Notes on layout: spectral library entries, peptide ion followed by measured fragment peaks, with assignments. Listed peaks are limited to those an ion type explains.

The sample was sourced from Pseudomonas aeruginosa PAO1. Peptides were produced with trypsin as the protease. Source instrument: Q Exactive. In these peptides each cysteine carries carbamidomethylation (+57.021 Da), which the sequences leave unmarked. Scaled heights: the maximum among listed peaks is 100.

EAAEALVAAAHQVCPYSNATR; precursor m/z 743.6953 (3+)
[1545.718,11][y14] [1332.616,27][y11]
[1195.552,50][y10] [1067.486,53][y9]
[968.425,56][y8] [914.956,12][y17^2]
[879.434,23][y16^2] [822.907,38][y15^2]
[808.389,58][y7] [773.362,48][y14^2]
[737.843,11][y13^2] [702.826,9][b14-17^2]
[666.807,35][y11^2] [472.199,8][b5]
[461.246,11][y4] [454.193,38][b5-18]
[385.210,8][internal-AEAL] [383.157,25][b4-18]
[343.160,9][internal-AAEA] [337.161,9][internal-AHQ]
[272.123,76][b3] [266.124,14][internal-HQ]
[254.113,27][b3-18] [209.102,11][internal-AH]
[201.086,100][b2] [185.128,13][internal-AL]
[183.076,12][b2-18] [175.119,26][y1]
[173.092,46][a2]
Conf.: 99%

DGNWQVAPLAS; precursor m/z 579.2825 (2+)
[771.341,32][b7] [754.320,38][b7-17]
[473.181,29][b4] [458.260,29][y5]
[387.223,44][y4] [287.096,31][b3]
[282.181,93][internal-APL] [177.087,46][y2]
[159.092,100][imm(W)] [159.077,38][y2-18]
Conf.: 99%

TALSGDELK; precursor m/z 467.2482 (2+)
[832.436,12][y8] [761.403,81][y7]
[743.390,6][y7-18] [648.318,100][y6]
[630.302,4][y6-18] [561.288,29][y5]
[504.267,5][y4] [415.180,4][internal-GDEL]
[389.237,13][y3] [389.129,22][internal-SGDE]
[373.171,5][internal-LSGD] [371.228,11][y3-18]
[358.162,4][internal-DEL] [355.198,1][b4-18]
[302.098,9][internal-GDE] [286.175,7][b3]
[268.166,2][b3-18] [260.196,29][y2]
[260.087,15][internal-SGD] [245.078,8][internal-DE]
[243.134,2][internal-EL] [242.185,2][y2-18]
[242.076,1][internal-SGD-18] [201.123,8][internal-LS]
[185.128,2][internal-AL] [173.128,6][internal-LS-28]
[173.092,84][b2] [173.055,4][internal-GD]
[157.133,8][internal-AL-28]
Conf.: 99%

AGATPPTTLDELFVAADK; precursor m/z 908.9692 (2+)
[1516.787,24][y14] [1498.779,2][y14-18]
[1419.734,20][y13] [1322.681,6][y12]
[1221.634,7][y11] [1120.586,6][y10]
[1007.502,8][y9] [900.456,1][parent-17^2]
[892.474,5][y8] [763.434,4][y7]
[758.896,100][y14^2] [749.891,5][y14-18^2]
[710.369,8][y13^2] [650.349,6][y6]
[625.318,6][internal-PPTTLD] [528.261,2][internal-PTTLD]
[503.281,6][y5] [404.213,14][y4]
[398.204,2][b5] [397.208,2][internal-TPPT]
[380.192,6][b5-18] [358.159,2][internal-LDE]
[333.176,9][y3] [301.150,9][b4]
[296.160,5][internal-TPP] [283.139,8][b4-18]
[278.150,2][internal-TPP-18] [273.155,3][a4]
[262.139,10][y2] [244.128,2][y2-18]
[230.113,4][internal-GAT] [212.103,5][internal-GAT-18]
[200.102,12][b3] [199.107,3][internal-TP]
[181.097,2][internal-TP-18] [173.092,4][internal-AT]
[171.112,4][internal-VA] [155.081,7][internal-AT-18]
Conf.: 99%

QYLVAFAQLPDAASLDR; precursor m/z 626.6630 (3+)
[844.413,100][y8] [747.362,40][y7]
[632.331,44][y6] [575.315,11][b5]
[561.298,8][y5] [490.262,15][y4]
[487.256,11][b4-17] [422.710,29][y8^2]
[292.127,7][b2] [284.122,8][internal-PDA]
[219.114,7][internal-AF] [213.087,8][internal-PD]
[201.122,12][internal-SL] [200.102,14][internal-AQ]
[191.117,8][internal-AF-28] [185.092,7][internal-PD-28]
[175.118,52][y1]
Conf.: 99%